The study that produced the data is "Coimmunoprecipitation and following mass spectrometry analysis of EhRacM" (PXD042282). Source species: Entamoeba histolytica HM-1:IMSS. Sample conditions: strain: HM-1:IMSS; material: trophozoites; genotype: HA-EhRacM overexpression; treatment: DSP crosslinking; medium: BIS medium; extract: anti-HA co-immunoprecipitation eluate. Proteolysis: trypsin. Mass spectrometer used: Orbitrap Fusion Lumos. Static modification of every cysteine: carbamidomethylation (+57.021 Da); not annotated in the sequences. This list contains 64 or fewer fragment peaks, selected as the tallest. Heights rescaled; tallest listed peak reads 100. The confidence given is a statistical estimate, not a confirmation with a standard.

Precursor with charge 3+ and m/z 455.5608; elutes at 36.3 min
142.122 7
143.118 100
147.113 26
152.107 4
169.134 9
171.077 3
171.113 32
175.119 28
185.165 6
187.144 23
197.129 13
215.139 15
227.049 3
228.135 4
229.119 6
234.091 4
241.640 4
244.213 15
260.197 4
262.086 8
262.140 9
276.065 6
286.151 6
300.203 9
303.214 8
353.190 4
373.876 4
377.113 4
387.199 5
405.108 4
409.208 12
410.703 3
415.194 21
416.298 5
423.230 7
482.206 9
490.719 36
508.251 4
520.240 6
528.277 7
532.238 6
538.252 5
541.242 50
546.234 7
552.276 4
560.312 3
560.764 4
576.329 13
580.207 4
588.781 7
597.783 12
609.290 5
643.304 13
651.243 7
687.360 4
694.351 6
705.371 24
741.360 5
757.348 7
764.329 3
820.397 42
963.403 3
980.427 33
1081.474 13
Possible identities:
  AVLTCDECLKR [0.99]
Modifications: only the fixed ones
Elemental formula: C55H97N17O19S2
Theoretical neutral mass: 1363.6588 Da
Intensity explained: 67%
Bond coverage: 9 of 10
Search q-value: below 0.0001
Protein: phosphoglycerate mutase (2,3-diphosphoglycerate-independent) (EHI_050940, C4LTW4)
Residues: 454-464
Species: Entamoeba histolytica
Neutral mass: 1363.661 Da
Peak identities: a2 = 143.118, b2 = 171.113, y1 = 175.119, internal-LT-CO = 187.144, internal-LT-H2O = 197.129, internal-LT = 215.139, internal-TC-CO = 234.091, internal-TC = 262.086, internal-CD = 276.065, y2 = 303.214, y5++ = 353.190, internal-TCD = 377.113, internal-CDE = 405.108, y6++ = 410.703, y3 = 416.298, y7-NH3++ = 482.206, y7++ = 490.719, y8-H2O++ = 532.238, y8++ = 541.242, y4 = 576.329, y9-H2O++ = 588.781, y9++ = 597.783, y5-H2O = 687.360, y5 = 705.371, y6 = 820.397, y7-NH3 = 963.403, y7 = 980.427, y8 = 1081.474
Probable second peptide in the scan: REEIDNAEFDK [z=3] - y1 = 147.113, y2 = 262.140, b2 = 286.151, y3 = 409.208, b3 = 415.194, b4 = 528.277, y4 = 538.252, y5 = 609.290, b5 = 643.304, b6 = 757.348